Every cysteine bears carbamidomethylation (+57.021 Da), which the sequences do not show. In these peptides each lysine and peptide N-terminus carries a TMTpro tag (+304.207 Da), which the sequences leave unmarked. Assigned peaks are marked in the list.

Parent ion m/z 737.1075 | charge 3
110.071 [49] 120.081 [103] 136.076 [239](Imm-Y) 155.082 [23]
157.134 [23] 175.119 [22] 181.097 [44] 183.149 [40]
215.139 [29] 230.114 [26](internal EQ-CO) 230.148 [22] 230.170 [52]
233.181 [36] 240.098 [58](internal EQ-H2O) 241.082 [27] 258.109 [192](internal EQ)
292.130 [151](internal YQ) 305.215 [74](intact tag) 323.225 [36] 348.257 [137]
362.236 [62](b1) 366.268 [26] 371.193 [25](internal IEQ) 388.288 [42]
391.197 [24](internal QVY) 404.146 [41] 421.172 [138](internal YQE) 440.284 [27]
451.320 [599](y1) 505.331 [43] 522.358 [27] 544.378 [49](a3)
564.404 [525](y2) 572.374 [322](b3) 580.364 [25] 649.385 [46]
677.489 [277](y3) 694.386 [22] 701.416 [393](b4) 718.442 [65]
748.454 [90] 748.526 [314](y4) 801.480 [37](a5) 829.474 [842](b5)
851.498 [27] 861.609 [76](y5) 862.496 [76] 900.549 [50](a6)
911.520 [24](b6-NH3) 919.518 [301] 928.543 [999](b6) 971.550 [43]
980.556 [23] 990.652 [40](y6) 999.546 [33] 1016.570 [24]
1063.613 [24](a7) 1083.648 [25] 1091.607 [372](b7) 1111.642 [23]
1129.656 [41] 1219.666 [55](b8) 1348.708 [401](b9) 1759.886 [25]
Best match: GPIEQVYQEIAILK (prob. 99%)
Mods: only the fixed ones
Theoretical neutral mass: 2208.3015 Da
Share of listed intensity explained: 79%
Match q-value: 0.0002
Protein: Calcium/calmodulin-dependent protein kinase kinase 2 (Camkk2, O88831)
Protein positions: 227-240

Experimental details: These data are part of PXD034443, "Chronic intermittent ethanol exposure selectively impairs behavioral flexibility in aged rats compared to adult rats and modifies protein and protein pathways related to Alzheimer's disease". The sample was taken from Rattus norvegicus. Experimental condition: material: hippocampus; time: aged (70 weeks old at start); tmt mix: ethanol gavage and water gavage rats; fraction: 9. Proteolysis: trypsin. Acquisition was done on Q Exactive HF.